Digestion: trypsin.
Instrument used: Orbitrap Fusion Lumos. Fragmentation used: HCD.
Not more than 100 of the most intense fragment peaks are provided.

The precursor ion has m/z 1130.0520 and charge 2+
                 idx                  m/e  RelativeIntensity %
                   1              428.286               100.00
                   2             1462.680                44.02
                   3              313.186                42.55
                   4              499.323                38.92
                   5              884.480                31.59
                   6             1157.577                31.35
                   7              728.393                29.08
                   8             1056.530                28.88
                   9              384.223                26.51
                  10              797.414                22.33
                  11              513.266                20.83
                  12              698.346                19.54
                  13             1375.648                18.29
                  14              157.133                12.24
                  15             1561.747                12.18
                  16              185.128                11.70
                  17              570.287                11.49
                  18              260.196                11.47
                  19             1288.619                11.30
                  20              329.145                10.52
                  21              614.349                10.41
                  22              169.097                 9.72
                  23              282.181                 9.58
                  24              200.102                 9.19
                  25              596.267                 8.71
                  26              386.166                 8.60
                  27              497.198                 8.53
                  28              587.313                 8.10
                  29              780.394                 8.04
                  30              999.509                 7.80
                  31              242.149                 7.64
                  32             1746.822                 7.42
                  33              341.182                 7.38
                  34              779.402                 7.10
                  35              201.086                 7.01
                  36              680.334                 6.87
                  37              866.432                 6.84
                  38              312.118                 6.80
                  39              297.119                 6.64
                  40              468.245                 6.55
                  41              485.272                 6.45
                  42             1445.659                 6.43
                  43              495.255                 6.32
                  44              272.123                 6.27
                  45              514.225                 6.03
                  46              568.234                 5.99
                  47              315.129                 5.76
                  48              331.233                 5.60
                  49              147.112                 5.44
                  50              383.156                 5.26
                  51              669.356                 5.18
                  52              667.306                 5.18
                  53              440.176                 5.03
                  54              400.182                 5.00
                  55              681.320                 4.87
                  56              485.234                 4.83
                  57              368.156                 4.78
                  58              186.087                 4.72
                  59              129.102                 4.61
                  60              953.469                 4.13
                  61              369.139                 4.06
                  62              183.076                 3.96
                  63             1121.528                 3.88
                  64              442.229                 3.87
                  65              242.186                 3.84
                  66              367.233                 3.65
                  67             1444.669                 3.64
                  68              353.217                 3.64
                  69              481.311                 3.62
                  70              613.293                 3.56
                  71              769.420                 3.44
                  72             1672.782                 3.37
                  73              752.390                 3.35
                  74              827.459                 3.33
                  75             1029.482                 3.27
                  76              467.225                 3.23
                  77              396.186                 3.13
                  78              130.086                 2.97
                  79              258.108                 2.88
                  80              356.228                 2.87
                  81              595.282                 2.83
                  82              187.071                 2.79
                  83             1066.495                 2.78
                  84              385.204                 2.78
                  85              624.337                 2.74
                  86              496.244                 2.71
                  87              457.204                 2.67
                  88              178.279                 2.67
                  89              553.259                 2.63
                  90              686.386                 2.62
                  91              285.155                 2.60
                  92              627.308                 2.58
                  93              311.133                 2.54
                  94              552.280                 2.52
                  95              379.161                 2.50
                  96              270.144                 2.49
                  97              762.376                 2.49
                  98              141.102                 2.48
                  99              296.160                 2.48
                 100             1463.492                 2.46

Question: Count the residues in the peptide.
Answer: 23 residues.

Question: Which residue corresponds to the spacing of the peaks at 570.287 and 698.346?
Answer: Delta = 128.059; match: glutamine (Q) (residue mass 128.059).

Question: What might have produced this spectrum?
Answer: ALQAEGQVSSMTGDGVNDAPALK
Est. probability: 99%

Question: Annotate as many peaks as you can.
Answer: {"147.11": "y_1", "260.20": "y_2", "331.23": "y_3", "428.29": "y_4", "499.32": "y_5", "614.35": "y_6", "728.39": "y_7", "827.46": "y_8", "884.48": "y_9", "999.51": "y_10", "1056.53": "y_11", "1157.58": "y_12", "1288.62": "y_13", "1375.65": "y_14", "1462.68": "y_15", "1561.75": "y_16", "1746.82": "y_18", "185.13": "b_2", "313.19": "b_3", "384.22": "b_4", "513.27": "b_5", "570.29": "b_6", "698.35": "b_7", "797.41": "b_8", "129.10": "y_1-H2O", "130.09": "y_1-NH3", "242.19": "y_2-H2O", "1444.67": "y_15-H2O", "1445.66": "y_15-NH3", "1672.78": "y_17-NH3", "1029.48": "y_21-NH3++", "296.16": "b_3-NH3", "495.26": "b_5-H2O", "496.24": "b_5-NH3", "552.28": "b_6-H2O", "553.26": "b_6-NH3", "680.33": "b_7-H2O", "681.32": "b_7-NH3", "779.40": "b_8-H2O", "780.39": "b_8-NH3", "866.43": "b_9-H2O", "953.47": "b_10-H2O", "157.13": "a_2", "356.23": "a_4", "485.27": "a_5", "769.42": "a_8", "1121.53": "p-NH3++", "141.10": "int(AP-CO)", "169.10": "int(AP)", "183.08": "int(AE-H2O)", "186.09": "int(GQ)", "187.07": "int(EG)", "200.10": "int(QA)", "201.09": "int(AE)", "242.15": "int(LQ)", "258.11": "int(AEG)", "272.12": "int(DGV)", "282.18": "int(PAL)", "285.16": "int(GQV)", "297.12": "int(EGQ-H2O)", "311.13": "int(QAE-H2O)", "315.13": "int(EGQ)", "329.15": "int(QAE)", "353.22": "int(APAL)", "386.17": "int(QAEG)", "400.18": "int(VNDA)", "442.23": "int(LQAE)"}

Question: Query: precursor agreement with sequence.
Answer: The m/z calculates to 1130.0497, so the error is +2.0 ppm.